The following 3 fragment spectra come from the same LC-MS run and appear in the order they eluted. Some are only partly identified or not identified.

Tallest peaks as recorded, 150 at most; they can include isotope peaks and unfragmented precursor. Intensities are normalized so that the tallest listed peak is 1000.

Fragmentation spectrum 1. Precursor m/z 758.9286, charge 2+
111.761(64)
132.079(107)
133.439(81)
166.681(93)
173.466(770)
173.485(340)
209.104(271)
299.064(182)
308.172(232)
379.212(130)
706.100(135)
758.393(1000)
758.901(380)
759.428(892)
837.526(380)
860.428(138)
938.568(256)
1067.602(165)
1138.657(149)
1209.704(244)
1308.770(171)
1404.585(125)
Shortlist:
1. AHVAAETPAPIIQAK (0.90)
Mods: none | Error: +1.1 ppm | Matched intensity: 32% | Observed mass: 1515.843 Da
Explained peaks: y(8) 837.526 | y(9) 938.568 | y(10) 1067.602 | y(11) 1138.657 | y(12) 1209.704 | y(13) 1308.770 | b(2) 209.104 | b(3) 308.172 | b(4) 379.212

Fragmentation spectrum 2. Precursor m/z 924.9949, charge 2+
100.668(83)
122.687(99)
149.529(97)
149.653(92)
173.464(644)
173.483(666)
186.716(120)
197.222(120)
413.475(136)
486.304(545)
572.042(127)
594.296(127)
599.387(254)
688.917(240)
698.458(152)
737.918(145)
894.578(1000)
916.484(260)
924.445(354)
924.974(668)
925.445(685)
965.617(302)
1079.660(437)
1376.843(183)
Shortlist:
1. GQN[+0.9840]GDPSLNAPVVLPTLR (0.80)
2. GQ[+0.9840]NGDPSLNAPVVLPTLR (0.05)
Observed mass: 1847.975 Da
Explained peaks for the first candidate: y(4) 486.304 | y(5) 599.387 | y(6) 698.458 | y(8) 894.578 | y(9) 965.617 | y(10) 1079.660 | y(13)^2+ 688.917 | y(14)-NH3^2+ 737.918 | precursor-NH3^2+ 916.484

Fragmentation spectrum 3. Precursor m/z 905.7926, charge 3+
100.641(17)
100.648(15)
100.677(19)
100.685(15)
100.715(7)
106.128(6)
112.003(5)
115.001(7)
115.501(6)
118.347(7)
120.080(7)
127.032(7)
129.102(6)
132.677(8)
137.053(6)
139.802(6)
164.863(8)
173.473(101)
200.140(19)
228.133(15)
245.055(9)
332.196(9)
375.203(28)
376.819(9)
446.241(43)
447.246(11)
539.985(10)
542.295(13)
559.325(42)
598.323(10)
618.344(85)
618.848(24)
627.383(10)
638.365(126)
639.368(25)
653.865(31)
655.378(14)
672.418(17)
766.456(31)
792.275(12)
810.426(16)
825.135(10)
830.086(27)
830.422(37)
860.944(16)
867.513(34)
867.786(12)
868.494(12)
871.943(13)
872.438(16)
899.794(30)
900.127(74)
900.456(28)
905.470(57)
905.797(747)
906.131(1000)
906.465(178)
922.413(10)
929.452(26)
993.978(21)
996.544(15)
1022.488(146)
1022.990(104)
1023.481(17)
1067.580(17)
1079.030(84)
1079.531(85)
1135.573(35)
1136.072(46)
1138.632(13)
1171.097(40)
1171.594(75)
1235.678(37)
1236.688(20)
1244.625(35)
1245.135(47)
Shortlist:
1. NLFALLGEDTPSEAPAAETKPTPAPR with a sodium ion in place of a proton (+21.982 Da) (unlocalised) (0.90)
Observed mass: 2714.356 Da
Explained peaks: y(6) 638.365 | y(7) 766.456 | y(8) 867.513 | y(9) 996.544 | y(10) 1067.580 | y(11) 1138.632 | y(12) 1235.678 | y(12)^2+ 618.344 | y(13)^2+ 653.865 | y(16)^2+ 810.426 | y(17)^2+ 860.944 | y(18)^2+ 929.452 | y(19)^2+ 993.978 | y(20)^2+ 1022.488 | y(21)^2+ 1079.030 | y(22)^2+ 1135.573 | y(23)^2+ 1171.097 | y(24)^2+ 1244.625 | y(24)^3+ 830.086 | y(25)^3+ 867.786 | b(2) 228.133 | b(3) 375.203 | b(4) 446.241 | b(5) 559.325 | b(6) 672.418 | b(5)-NH3 542.295 | b(6)-NH3 655.378 | a(2) 200.140 | precursor-H2O^3+ 899.794 | precursor-NH3^3+ 900.127 | precursor^3+ 905.797 | int(LFA) 332.196 | int(PAAETK) 598.323 | imm F 120.080 | b(4) isotope 447.246 | y(12)^2+ isotope 618.848 | y(6) isotope 639.368 | y(24)^3+ isotope 830.422 | precursor-NH3^3+ isotope 900.456 | precursor^3+ isotope 906.131 | precursor^3+ 2nd isotope 906.465 | y(20)^2+ isotope 1022.990 | y(21)^2+ isotope 1079.531 | y(22)^2+ isotope 1136.072 | y(23)^2+ isotope 1171.594 | y(12) isotope 1236.688 | y(24)^2+ isotope 1245.135

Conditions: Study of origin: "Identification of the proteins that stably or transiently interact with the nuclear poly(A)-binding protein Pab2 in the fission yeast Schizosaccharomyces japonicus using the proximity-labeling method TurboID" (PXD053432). The sample was prepared from Schizosaccharomyces japonicus. Sample conditions: material: vegetative cells; genotype: Pab2-TurboID fusion; treatment: bait: Pab2-TurboID proximity labeling; extract: streptavidin enrichment of biotinylated proteins. The protease here was trypsin. Instrument and fragmentation method: Orbitrap Fusion, HCD.